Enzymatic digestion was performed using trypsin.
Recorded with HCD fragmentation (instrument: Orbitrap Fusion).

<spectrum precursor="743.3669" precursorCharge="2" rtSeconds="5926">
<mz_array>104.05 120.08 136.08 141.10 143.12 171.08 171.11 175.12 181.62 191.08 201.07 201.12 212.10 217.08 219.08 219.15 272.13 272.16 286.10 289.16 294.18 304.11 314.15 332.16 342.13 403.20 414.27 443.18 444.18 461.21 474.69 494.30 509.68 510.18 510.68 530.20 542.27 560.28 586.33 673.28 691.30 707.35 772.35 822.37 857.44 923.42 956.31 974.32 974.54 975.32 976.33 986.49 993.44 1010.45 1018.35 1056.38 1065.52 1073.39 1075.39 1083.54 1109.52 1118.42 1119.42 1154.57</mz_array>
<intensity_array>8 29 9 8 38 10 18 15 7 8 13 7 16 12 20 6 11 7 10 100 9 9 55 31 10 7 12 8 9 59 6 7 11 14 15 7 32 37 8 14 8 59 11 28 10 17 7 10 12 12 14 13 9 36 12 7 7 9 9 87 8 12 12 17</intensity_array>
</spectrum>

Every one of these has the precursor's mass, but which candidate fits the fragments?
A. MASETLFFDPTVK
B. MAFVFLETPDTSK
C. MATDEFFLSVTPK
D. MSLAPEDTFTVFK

D fits best.

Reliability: 99%
Explained peaks: 1083.54 = y9, 314.15 = b3-H2O, 542.27 = y9²⁺, 332.16 = b3, 120.08 = imm. F, 219.08 = b2, 1154.57 = y10, 201.07 = b2-H2O, 986.49 = y8, 857.44 = y7, 342.13 = int(PED), 294.18 = y2, 104.05 = imm. M, 443.18 = int(PEDT), 191.08 = a2, 494.30 = y4, 1065.52 = y9-H2O, 272.16 = int(SLA), 403.20 = b4